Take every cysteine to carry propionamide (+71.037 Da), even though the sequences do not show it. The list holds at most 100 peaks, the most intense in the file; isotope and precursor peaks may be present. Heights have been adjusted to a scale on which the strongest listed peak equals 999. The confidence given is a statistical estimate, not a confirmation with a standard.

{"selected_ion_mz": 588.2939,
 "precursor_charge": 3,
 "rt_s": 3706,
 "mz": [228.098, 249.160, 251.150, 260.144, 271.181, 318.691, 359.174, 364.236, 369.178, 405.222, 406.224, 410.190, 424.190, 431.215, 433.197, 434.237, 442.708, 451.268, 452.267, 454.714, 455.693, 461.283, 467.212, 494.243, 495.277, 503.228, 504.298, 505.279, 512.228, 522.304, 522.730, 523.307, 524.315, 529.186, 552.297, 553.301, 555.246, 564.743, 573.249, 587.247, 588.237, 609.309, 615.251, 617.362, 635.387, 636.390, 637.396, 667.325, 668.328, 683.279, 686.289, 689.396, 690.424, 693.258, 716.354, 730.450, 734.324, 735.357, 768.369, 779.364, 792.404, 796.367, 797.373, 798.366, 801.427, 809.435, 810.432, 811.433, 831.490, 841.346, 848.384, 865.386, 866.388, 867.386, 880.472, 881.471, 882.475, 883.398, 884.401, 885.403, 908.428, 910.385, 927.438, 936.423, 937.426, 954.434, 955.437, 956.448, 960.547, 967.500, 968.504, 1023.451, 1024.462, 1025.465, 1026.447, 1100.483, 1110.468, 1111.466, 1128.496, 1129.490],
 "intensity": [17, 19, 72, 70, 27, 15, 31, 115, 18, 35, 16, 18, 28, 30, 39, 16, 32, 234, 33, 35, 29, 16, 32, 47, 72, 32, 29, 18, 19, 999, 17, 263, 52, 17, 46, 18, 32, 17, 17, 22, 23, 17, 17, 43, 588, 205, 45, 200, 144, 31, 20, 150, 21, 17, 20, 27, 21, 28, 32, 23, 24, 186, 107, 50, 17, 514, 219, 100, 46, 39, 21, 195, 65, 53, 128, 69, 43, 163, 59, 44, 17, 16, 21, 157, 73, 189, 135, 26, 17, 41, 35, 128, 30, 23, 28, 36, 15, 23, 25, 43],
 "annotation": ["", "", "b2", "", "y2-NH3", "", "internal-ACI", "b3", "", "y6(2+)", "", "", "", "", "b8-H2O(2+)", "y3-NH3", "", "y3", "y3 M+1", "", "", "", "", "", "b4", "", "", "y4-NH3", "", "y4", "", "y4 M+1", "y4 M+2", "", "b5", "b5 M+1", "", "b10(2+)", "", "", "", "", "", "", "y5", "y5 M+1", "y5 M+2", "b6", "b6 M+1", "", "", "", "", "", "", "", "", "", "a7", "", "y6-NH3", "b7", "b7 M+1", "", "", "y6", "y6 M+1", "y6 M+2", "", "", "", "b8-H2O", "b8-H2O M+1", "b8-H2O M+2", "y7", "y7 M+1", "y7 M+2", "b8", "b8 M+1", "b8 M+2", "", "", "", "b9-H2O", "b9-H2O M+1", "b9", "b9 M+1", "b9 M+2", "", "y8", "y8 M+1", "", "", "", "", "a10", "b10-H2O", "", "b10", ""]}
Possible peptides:
* IHLMGDESACIAYIR	0.99
Chemical formula: C76H123N21O23S2
Calculated monoisotopic mass: 1761.8542 Da
Precursor mass error: +3.2 ppm
Backbone bonds with an ion: 11 of 14
Source protein: Calcium/calmodulin-dependent protein kinase type II subunit alpha (CAMK2A, Q9UQM7)
Protein positions: 419-433
Protein's organism: Homo sapiens

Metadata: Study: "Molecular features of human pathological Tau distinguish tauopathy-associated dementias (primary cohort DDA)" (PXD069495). Taxon: Homo sapiens. Experimental condition: material: cerebral cortex; clinical group: chronic traumatic encephalopathy; extract: sarkosyl-insoluble fraction. Cleaved with trypsin. Instrument: timsTOF Pro.